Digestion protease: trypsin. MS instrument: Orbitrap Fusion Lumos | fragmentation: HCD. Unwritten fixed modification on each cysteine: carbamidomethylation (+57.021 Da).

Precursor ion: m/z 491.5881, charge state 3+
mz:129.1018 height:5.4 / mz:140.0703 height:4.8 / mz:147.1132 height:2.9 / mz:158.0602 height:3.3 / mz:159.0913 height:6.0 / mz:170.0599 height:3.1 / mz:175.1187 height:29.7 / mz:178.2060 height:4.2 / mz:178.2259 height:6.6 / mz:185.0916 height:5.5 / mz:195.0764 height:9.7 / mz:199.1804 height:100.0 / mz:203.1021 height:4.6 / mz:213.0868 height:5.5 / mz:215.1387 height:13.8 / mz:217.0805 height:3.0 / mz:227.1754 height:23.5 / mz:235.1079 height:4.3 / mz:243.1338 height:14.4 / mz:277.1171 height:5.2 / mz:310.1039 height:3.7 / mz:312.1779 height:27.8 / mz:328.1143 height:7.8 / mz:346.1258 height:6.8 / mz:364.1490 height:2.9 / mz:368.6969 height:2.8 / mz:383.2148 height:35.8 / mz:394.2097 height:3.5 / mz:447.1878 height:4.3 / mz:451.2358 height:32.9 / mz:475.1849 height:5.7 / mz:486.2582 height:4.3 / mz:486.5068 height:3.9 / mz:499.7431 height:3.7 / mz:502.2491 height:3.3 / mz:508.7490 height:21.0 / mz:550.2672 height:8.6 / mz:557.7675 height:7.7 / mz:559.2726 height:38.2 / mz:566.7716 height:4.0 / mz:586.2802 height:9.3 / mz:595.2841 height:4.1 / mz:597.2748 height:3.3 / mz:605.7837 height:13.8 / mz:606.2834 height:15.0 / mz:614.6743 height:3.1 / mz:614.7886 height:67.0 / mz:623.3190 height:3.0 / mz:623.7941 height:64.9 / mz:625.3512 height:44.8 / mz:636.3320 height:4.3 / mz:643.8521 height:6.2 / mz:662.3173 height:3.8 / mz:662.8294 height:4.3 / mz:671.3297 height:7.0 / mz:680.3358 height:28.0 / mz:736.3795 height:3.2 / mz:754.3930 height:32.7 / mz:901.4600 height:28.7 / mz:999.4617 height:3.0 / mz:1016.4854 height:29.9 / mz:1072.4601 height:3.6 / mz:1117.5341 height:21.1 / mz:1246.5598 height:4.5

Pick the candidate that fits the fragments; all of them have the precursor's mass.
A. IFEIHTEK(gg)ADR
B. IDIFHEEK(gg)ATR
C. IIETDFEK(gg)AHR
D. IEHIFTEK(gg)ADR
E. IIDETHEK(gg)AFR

C
Matched b and y ion counts: 2 for A, 2 for B, 14 for C, 3 for D and 7 for E.

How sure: confident, 99%
Fragment matches:
* 199.1804 = a2
* 614.7886 = y9-H2O^2+
* 623.7941 = y9^2+
* 625.3512 = y4
* 559.2726 = y8^2+
* 383.2148 = y3
* 451.2358 = y6^2+
* 754.3930 = y5
* 1016.4854 = y7
* 175.1187 = y1
* 901.4600 = y6
* 680.3358 = y10^2+
* 312.1779 = y2
* 227.1754 = b2
* 1117.5341 = y8
* 508.7490 = y7^2+
* 243.1338 = internal-IE
* 215.1387 = internal-IE-CO
* 550.2672 = y8-H2O^2+
* 328.1143 = internal-ETD-H2O
* 671.3297 = y10-H2O^2+
* 346.1258 = internal-ETD
* 277.1171 = internal-FE
* 499.7431 = y7-H2O^2+
* 736.3795 = y5-H2O
* 217.0805 = internal-TD
* 999.4617 = y7-NH3
* 364.1490 = internal-TDF
* 368.6969 = y5-H2O^2+